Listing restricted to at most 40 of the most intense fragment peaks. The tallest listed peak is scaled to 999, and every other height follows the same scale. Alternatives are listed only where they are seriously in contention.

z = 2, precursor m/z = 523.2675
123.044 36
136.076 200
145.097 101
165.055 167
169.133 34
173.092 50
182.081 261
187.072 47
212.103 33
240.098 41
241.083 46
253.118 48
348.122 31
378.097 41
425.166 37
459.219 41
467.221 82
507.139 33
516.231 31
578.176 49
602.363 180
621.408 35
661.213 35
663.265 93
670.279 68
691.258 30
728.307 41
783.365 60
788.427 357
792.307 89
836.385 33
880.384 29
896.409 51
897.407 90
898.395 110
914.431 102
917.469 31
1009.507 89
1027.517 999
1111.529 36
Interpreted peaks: [(602.363, "y5"), (788.427, "y7"), (917.469, "y8"), (914.431, "b8"), (240.098, "b2-18"), (241.083, "b2-17"), (670.279, "b6-17"), (783.365, "b7-17"), (896.409, "b8-18"), (897.407, "b8-17")]
Sequence: QEGESRLNL
P(correct): 99%
Modifications: none | Molecular formula: C42H72N14O17 | Theoretical neutral mass: 1044.5200 Da | Mass error: +0.4 ppm | Bond coverage: 4 of 8 | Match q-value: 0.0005 | Precursor neutral mass: 1044.520 Da | Order not shown by the fragments: G3-E4, S5-N8

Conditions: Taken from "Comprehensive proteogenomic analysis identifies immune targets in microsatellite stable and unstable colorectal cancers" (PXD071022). organism=Homo sapiens. Sample conditions: material: primary tumor tissue (sigmoid colon); clinical group: colon adenocarcinoma; extract: HLA class I peptides (W6/32 immunoprecipitation). The samples were not digested with a protease. Instrument for these spectra: Orbitrap Ascend.